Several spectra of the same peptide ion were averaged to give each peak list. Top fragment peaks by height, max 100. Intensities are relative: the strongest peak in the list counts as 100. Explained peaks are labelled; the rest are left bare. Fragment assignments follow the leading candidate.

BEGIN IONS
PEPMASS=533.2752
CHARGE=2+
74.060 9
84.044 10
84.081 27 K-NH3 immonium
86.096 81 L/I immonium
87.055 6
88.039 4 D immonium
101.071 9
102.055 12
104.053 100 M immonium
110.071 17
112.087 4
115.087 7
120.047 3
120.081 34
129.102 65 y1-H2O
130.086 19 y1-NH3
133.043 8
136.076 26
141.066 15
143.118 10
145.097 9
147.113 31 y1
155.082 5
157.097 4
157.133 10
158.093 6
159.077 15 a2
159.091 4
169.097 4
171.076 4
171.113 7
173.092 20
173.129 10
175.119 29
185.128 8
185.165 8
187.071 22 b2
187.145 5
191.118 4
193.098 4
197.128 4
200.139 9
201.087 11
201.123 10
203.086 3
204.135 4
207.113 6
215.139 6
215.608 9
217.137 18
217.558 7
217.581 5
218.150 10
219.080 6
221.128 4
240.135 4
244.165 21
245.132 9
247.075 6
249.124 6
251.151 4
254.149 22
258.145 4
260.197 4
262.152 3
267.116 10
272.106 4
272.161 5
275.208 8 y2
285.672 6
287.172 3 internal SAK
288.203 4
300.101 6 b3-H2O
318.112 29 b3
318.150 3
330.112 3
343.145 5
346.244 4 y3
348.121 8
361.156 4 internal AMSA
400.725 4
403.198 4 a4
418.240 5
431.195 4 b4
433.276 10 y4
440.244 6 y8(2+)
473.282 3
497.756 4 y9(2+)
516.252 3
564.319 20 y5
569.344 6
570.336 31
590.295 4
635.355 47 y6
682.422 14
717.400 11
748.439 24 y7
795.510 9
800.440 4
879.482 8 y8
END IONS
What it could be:
1) ADMLAMSAKK, probability 99%
PTMs: none
Chemical formula: C44H80N12O14S2
Theoretical neutral mass: 1064.5358 Da
From protein: Tryptophanase (tnaA, P0A853)
Position in protein: 261-270
Protein's organism: Escherichia coli

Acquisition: Sample origin: Escherichia coli. Peptides were fragmented with HCD.